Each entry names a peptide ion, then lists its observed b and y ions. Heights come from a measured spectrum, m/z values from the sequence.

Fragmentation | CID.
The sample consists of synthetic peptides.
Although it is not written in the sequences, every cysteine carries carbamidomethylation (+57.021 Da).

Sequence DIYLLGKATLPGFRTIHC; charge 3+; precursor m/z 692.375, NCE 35
```
215.099 [1] (y3(2+))
229.118 [51] (b2)
316.107 [80] (y2)
392.182 [268] (b3)
402.237 [4] (b7(2+))
417.208 [10] (y6(2+))
429.191 [13] (y3)
445.719 [6] (y7(2+))
488.279 [10] (b9(2+))
494.245 [413] (y8(2+))
505.266 [233] (b4)
530.239 [20] (y4)
550.787 [78] (y9(2+))
593.348 [27] (b11(2+))
601.311 [54] (y10(2+))
618.350 [137] (b5)
636.830 [220] (y11(2+))
675.371 [66] (b6)
686.340 [24] (y5)
700.877 [45] (y12(2+))
729.388 [728] (y13(2+))
773.443 [41] (b14(2+))
785.930 [560] (y14(2+))
823.967 [30] (b15(2+))
833.409 [57] (y6)
842.472 [397] (y15(2+))
874.503 [71] (b8)
880.509 [232] (b16(2+))
890.430 [75] (y7)
924.003 [432] (y16(2+))
949.038 [1000] (b17(2+))
975.551 [96] (b9)
987.483 [549] (y8)
1088.635 [82] (b10)
1100.567 [27] (y9)
1201.615 [21] (y10)
1242.709 [7] (b12)
1272.652 [28] (y11)
1389.778 [3] (b13)
1400.747 [1] (y12)
1457.768 [1] (y13)
```

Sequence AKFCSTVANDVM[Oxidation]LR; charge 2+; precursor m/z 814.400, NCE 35
```
288.203 [32] (y2)
347.208 [95] (b3)
417.711 [19] (y7(2+))
433.215 [8] (b8(2+))
435.238 [130] (y3)
467.245 [8] (y8(2+))
490.237 [59] (b9(2+))
507.238 [72] (b4)
517.769 [26] (y9(2+))
534.307 [382] (y4)
561.285 [10] (y10(2+))
594.270 [52] (b5)
597.285 [10] (b11(2+))
641.300 [20] (y11(2+))
649.334 [172] (y5)
695.318 [87] (b6)
714.834 [80] (y12(2+))
763.377 [483] (y6)
778.882 [109] (y13(2+))
794.387 [393] (b7)
834.414 [1000] (y7)
865.424 [184] (b8)
933.482 [430] (y8)
979.467 [76] (b9)
1034.530 [316] (y9)
1094.494 [392] (b10)
1121.562 [438] (y10)
1193.562 [120] (b11)
1281.593 [364] (y11)
1340.597 [36] (b12)
1428.661 [281] (y12)
1453.681 [84] (b13)
```

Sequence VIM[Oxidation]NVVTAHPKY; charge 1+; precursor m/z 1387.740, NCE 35
```
407.229 [19] (y3)
474.238 [18] (b4)
544.288 [130] (y4)
573.307 [42] (b5)
615.325 [64] (y5)
672.375 [30] (b6)
716.373 [118] (y6)
773.423 [25] (b7)
815.441 [74] (y7)
844.460 [125] (b8)
914.509 [22] (y8)
981.519 [1000] (b9)
1028.552 [33] (y9)
1078.571 [23] (b10)
1175.588 [18] (y10)
1206.666 [277] (b11)
1288.672 [23] (y11)
```

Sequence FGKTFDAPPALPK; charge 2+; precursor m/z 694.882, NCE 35
```
205.097 [6] (b2)
244.166 [275] (y2)
311.700 [7] (y6(2+))
333.192 [259] (b3)
347.218 [89] (y7(2+))
357.250 [97] (y3)
384.190 [51] (b7(2+))
428.287 [53] (y4)
434.240 [298] (b4)
478.266 [44] (y9(2+))
481.243 [22] (b9(2+))
516.761 [25] (b10(2+))
525.340 [130] (y5)
573.303 [43] (b11(2+))
581.308 [253] (b5)
592.837 [448] (y11(2+))
621.348 [235] (y12(2+))
621.830 [235] (b12(2+))
622.392 [1000] (y6)
693.429 [1] (y7)
767.372 [530] (b7)
808.456 [512] (y8)
864.425 [53] (b8)
955.525 [626] (y9)
961.478 [18] (b9)
1032.515 [127] (b10)
1056.572 [757] (y10)
1145.599 [678] (b11)
1184.667 [12] (y11)
1241.689 [96] (y12)
1242.652 [68] (b12)
```

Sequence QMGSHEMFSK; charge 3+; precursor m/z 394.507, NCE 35
```
147.113 [16] (y1)
191.110 [3] (y3(2+))
234.145 [9] (y2)
256.630 [4] (y4(2+))
260.106 [16] (b2)
271.113 [10] (b5(2+))
317.128 [23] (b3)
321.152 [5] (y5(2+))
335.634 [6] (b6(2+))
381.213 [47] (y3)
401.155 [3] (b7(2+))
404.160 [1] (b4)
433.197 [50] (y7(2+))
461.708 [1000] (y8(2+))
512.254 [25] (y4)
518.205 [34] (b9(2+))
527.228 [31] (y9(2+))
541.219 [6] (b5)
641.296 [27] (y5)
670.261 [1] (b6)
865.387 [1] (y7)
948.370 [1] (b8)
```

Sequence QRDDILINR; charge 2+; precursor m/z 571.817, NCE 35
```
175.119 [144] (y1)
258.114 [3] (b4(2+))
258.169 [3] (y4(2+))
285.167 [83] (b2)
289.162 [66] (y2)
371.198 [7] (b6(2+))
372.224 [9] (y6(2+))
400.194 [118] (b3)
402.246 [109] (y3)
427.740 [19] (b7(2+))
429.738 [2] (y7(2+))
507.788 [47] (y8(2+))
515.221 [685] (b4)
515.330 [685] (y4)
628.305 [1000] (b5)
628.414 [1000] (y5)
741.389 [157] (b6)
743.441 [237] (y6)
854.473 [121] (b7)
858.468 [240] (y7)
968.516 [155] (b8)
1014.569 [5] (y8)
```

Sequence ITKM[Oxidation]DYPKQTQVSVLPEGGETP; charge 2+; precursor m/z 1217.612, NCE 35
```
343.234 [3] (b3)
346.161 [1] (y3)
460.204 [8] (y5)
490.269 [19] (b4)
589.246 [15] (y6)
605.296 [130] (b5)
686.299 [612] (y7)
725.374 [2] (b12(2+))
768.360 [161] (b6)
785.410 [1] (y15(2+))
799.383 [386] (y8)
818.424 [11] (b14(2+))
833.936 [7] (y16(2+))
865.412 [17] (b7)
874.966 [60] (b15(2+))
898.452 [18] (y9)
915.468 [7] (y17(2+))
923.493 [12] (b16(2+))
985.484 [105] (y10)
988.014 [134] (b17(2+))
993.507 [55] (b8)
1016.525 [40] (b18(2+))
1045.035 [39] (b19(2+))
1046.499 [7] (y19(2+))
1084.552 [40] (y11)
1109.557 [273] (b20(2+))
1110.546 [97] (y20(2+))
1121.566 [57] (b9)
1160.080 [770] (b21(2+))
1161.070 [102] (y21(2+))
1222.614 [8] (b10)
1313.658 [18] (y13)
1350.672 [75] (b11)
1441.717 [21] (y14)
1449.741 [329] (b12)
1536.773 [54] (b13)
1569.812 [17] (y15)
1635.841 [448] (b14)
1666.865 [234] (y16)
1748.925 [1000] (b15)
1829.928 [204] (y17)
1845.978 [10] (b16)
1944.955 [18] (y18)
1975.021 [18] (b17)
```

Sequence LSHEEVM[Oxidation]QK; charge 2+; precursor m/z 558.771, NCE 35
```
201.123 [5] (b2)
234.116 [3] (b4(2+))
261.141 [3] (y4(2+))
275.171 [14] (y2)
338.182 [32] (b3)
421.689 [5] (b7(2+))
422.207 [36] (y3)
458.713 [1000] (y7(2+))
467.225 [52] (b4)
502.229 [215] (y8(2+))
521.275 [60] (y4)
596.267 [42] (b5)
650.318 [112] (y5)
695.336 [58] (b6)
779.360 [170] (y6)
842.371 [34] (b7)
916.419 [30] (y7)
970.430 [20] (b8)
1003.451 [7] (y8)
```